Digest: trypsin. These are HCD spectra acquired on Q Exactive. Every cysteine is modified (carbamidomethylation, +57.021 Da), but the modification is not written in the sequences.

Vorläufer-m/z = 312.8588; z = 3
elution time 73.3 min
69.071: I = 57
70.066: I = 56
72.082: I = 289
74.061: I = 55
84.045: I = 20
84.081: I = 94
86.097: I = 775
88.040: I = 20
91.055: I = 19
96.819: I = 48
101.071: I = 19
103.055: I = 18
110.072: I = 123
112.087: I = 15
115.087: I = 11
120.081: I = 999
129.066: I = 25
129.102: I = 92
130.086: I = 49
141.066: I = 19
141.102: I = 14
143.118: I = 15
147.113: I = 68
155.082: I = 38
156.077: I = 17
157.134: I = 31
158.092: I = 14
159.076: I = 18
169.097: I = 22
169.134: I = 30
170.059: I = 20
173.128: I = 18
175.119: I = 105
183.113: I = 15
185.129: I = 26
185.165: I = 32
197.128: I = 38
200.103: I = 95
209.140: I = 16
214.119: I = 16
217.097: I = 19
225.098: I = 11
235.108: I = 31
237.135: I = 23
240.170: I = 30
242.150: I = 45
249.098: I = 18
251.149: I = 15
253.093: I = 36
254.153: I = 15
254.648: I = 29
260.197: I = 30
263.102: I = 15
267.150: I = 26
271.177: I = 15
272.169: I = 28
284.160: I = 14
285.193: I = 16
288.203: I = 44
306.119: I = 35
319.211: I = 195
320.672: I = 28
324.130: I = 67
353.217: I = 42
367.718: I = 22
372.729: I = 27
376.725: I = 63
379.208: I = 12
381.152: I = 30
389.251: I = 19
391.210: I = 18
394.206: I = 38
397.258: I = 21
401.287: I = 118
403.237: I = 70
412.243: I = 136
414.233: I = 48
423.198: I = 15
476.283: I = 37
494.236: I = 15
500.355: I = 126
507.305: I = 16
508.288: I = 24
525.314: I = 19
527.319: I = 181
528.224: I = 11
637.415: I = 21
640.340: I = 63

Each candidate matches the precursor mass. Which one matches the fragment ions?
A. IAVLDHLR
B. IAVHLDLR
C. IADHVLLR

Select C (IADHVLLR).

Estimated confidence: 0.99
Peak identities:
ion	m/z
immonium L/I	86.097
immonium V	72.082
y5^2	319.211
y7^2	412.243
y4	500.355
immonium H	110.072
y3	401.287
y1	175.119
y7-H2O^2	403.237
int. ADH	324.130
y6^2	376.725
y2	288.203
int. DH	253.093
a2	157.134
b2	185.129
int. HV	237.135
y6-H2O^2	367.718
y5	637.415
immonium D	88.040
int. HV-CO	209.140
int. ADHV	423.198
y2-NH3	271.177
immonium R-NH3	112.087
y1-NH3	158.092
int. DH-CO	225.098